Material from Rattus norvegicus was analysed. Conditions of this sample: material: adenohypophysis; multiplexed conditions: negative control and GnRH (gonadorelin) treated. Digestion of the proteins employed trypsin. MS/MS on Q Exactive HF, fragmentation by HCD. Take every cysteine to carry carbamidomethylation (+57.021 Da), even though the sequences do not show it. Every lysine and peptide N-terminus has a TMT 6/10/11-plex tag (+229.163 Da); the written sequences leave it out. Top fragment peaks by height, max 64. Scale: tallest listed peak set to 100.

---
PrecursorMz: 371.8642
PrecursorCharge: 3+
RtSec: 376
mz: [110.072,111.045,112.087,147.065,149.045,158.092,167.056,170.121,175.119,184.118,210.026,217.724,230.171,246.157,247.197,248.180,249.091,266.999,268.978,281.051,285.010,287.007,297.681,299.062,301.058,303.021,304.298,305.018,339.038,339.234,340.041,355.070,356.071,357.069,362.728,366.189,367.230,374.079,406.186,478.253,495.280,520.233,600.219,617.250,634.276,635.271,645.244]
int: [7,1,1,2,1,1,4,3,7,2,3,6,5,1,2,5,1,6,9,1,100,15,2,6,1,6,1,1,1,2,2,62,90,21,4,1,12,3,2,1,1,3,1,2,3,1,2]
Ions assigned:
367.230 → b1
175.119 → y1
110.072 → H immonium
230.171 → whole tag
634.276 → y5
520.233 → y4
184.118 → b1^2
406.186 → y3
617.250 → y5-NH3
339.234 → a1
297.681 → b3^2
112.087 → R-NH3 immonium
158.092 → y1-NH3
246.157 → y2
366.189 → precursor-NH3^3
Peptide call: HINNCAR
Estimated confidence: fairly confident, 90%
Error: -0.4 ppm
Intensity explained: 12%
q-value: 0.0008
Residues the ladder does not order: none